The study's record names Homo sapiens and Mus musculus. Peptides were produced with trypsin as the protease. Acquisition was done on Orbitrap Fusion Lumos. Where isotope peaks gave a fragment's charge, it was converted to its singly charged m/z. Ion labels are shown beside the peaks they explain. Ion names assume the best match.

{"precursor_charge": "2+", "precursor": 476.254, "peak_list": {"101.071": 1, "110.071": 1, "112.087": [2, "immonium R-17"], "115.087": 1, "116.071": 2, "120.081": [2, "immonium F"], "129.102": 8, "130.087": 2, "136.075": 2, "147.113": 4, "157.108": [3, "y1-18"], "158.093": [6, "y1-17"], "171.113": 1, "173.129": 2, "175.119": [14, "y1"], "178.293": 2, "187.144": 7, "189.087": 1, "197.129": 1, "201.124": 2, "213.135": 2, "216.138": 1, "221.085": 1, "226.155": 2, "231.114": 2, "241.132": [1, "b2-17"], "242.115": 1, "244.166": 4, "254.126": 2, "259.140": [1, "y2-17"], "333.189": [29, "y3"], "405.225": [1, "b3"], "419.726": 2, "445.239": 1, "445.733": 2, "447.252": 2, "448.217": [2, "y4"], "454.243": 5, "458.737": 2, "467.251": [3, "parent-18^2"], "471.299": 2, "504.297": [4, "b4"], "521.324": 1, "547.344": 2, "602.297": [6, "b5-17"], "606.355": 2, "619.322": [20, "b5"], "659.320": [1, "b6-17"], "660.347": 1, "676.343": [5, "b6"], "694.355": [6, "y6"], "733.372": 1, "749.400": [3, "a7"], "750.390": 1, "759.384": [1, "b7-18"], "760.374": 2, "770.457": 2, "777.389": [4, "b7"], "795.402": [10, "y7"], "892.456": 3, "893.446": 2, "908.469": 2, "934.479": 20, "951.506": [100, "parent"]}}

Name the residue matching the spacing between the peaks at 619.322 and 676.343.
The observed gap, 57.021, agrees with the residue mass of glycine (G), 57.021.

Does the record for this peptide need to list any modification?
Yes, it is modified: deamidation on N5.

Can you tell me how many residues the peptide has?
Residue count: 8.

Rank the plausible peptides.
RTFVN[+0.9840]GTR
Estimated confidence: 99%
Also possible: -

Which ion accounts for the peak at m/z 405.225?
m/z 405.225 represents b3, namely the first 3 residues (RTF), charge 1+.